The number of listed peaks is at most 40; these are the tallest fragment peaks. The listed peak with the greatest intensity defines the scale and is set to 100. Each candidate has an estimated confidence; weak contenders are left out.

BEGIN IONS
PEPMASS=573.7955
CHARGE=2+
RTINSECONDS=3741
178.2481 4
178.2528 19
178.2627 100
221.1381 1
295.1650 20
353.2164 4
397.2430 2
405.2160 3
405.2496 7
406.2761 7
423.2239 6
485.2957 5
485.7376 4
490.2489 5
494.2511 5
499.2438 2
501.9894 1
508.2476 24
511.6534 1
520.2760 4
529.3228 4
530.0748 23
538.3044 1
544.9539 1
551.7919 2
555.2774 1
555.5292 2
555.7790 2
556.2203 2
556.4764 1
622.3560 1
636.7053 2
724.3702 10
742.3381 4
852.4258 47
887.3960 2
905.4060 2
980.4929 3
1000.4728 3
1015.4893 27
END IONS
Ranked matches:
1. KLYDGFQYL - 99%
Matched intensity: 44%
Bond coverage: 6 of 8
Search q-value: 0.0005
Protein match: Phosphatidylinositol 4-kinase beta (PI4KB, Q9UBF8)
Precursor neutral mass: 1145.576 Da
Order not shown by the fragments: K1-L2, G5-F6
Assigned peaks: y2 (295.1650) | y3-18 (405.2160) | b3 (405.2496) | y3 (423.2239) | b8-18^2 (499.2438) | b8^2 (508.2476) | b4 (520.2760) | b6 (724.3702) | y6 (742.3381) | b7 (852.4258) | y7-18 (887.3960) | y7 (905.4060) | y8-18 (1000.4728) | b8 (1015.4893)

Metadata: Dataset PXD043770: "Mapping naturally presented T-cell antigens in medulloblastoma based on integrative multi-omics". The analysed material came from Homo sapiens. The sample: material: brain tumor tissue; clinical group: medulloblastoma; extract: HLA class I immunoprecipitation (W6/32). Digestion: none; peptides measured without protease treatment. Spectra were recorded on Orbitrap Fusion Lumos using CID fragmentation.